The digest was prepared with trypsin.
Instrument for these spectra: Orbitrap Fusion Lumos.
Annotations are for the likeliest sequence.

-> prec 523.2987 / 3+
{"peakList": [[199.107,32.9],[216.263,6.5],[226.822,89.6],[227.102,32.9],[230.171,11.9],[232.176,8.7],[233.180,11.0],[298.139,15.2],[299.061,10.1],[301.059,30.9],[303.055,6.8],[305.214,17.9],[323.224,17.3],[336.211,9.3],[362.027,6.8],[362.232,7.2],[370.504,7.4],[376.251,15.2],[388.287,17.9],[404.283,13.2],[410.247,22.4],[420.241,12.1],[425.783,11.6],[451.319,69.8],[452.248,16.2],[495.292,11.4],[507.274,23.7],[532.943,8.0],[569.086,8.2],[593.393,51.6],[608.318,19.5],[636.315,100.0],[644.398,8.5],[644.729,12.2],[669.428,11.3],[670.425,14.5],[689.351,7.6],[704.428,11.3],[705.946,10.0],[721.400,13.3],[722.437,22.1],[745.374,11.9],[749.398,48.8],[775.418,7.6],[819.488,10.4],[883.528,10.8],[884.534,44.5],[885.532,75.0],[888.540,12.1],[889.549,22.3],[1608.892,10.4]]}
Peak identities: y1 = 451.319, y3 = 593.393, y4 = 722.437, y5 = 819.488, y5²⁺ = 410.247, b2 = 507.274, b3 = 636.315, b4 = 749.398, y4-H2O = 704.428, a3 = 608.318, a4 = 721.400, internal PEA = 298.139, tag ion = 305.214
Candidate: [TMTpro]-SDEIPEAAK[TMTpro]
Match confidence: 99%
Also possible: n/a
Modifications: a TMTpro tag on the N-terminus and a TMTpro tag on K9; Theoretical neutral mass: 1566.8750 Da; Mass error: -0.5 ppm; Bonds covered: 6 of 8; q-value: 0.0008; Precursor neutral mass: 1566.874 Da